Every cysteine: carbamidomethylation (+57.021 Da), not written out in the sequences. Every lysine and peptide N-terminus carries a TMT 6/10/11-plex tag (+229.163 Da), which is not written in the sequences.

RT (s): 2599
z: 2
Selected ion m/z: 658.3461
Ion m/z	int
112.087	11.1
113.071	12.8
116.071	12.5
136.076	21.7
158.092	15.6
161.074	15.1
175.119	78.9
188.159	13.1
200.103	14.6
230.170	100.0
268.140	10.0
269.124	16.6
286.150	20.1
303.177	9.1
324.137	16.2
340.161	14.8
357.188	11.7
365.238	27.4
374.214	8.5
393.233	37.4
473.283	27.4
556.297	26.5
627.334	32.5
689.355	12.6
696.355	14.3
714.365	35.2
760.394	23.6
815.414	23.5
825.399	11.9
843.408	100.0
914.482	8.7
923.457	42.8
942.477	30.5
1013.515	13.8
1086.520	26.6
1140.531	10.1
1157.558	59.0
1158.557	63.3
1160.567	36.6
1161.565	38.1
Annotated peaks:
175.119 y(1)+ +R
303.177 y(2)+ +Q
374.214 y(3)+ +A
473.283 y(4)+ +V
689.355 y(6)+ +SE
760.394 y(7)+ +A
923.457 y(8)+ +Y
393.233 b(1)+ +Y
556.297 b(2)+ +Y
627.334 b(3)+ +A
714.365 b(4)+ +S
843.408 b(5)+ +E
942.477 b(6)+ +V
1013.515 b(7)+ +A
158.092 y(1)-NH3+
286.150 y(2)-NH3+
357.188 y(3)-NH3+
696.355 b(4)-H2O+
825.399 b(5)-H2O+
365.238 a(1)+
815.414 a(5)+
914.482 a(6)+
200.103 internal-AQ
112.087 immonium R-NH3
136.076 immonium Y
230.170 tag ion
Best candidate: YYASEVAQR - almost certain, 99%
Modifications: only the fixed ones | Chemical formula: C56[13C]4H91N14[15N]O18 | Calculated monoisotopic mass: 1314.6771 Da | Intensity explained: 69% | Cleavages seen: 8 of 8

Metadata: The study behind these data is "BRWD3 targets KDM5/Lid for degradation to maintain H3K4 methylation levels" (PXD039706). The sample originates from Drosophila melanogaster. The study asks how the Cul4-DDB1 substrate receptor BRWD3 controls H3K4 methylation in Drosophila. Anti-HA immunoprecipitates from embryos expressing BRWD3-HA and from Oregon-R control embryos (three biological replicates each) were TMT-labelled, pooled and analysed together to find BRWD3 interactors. Sample details: material: embryos; time: 18-24 h after egg laying; extract: anti-HA immunoprecipitation; mixed conditions: BRWD3-HA IP and Oregon-R control IP, 3 replicates each. Proteolysis was carried out with trypsin. The instrument was Orbitrap Fusion, and the fragmentation method was HCD.